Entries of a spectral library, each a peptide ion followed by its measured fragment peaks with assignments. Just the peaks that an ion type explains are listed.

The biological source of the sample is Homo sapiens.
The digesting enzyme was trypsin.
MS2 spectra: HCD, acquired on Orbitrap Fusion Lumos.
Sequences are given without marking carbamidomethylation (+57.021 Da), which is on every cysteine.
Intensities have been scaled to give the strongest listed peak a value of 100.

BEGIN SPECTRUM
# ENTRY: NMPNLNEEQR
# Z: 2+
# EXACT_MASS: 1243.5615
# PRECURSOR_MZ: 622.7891
* 999.482 -> 100 <y8>
* 500.246 -> 96 <y8^2>
* 218.095 -> 29 <a2>
* 902.429 -> 17 <y7>
* 675.304 -> 15 <y5>
* 788.388 -> 15 <y6>
* 246.090 -> 14 <b2>
* 212.103 -> 12 <int(PN)>
* 303.177 -> 7 <y2>
* 491.733 -> 6 <y8-17^2>
* 561.262 -> 5 <y4>
* 432.220 -> 5 <y3>
* 175.119 -> 4 <y1>
* 982.456 -> 4 <y8-17>
* 885.404 -> 4 <y7-17>
* 565.766 -> 3 <y9^2>
* 325.187 -> 3 <int(PNL)>
* 614.275 -> 3 <precursor-17^2>
* 184.108 -> 2 <int(PN-28)>
* 658.279 -> 2 <y5-17>
* 229.064 -> 2 <b2-17>
* 343.143 -> 2 <b3>
* 439.229 -> 2 <int(PNLN)>
* 286.151 -> 1 <y2-17>
* 697.313 -> 1 <int(PNLNEE)>
* 568.273 -> 1 <int(PNLNE)>
END SPECTRUM
Confidence: firm, 99%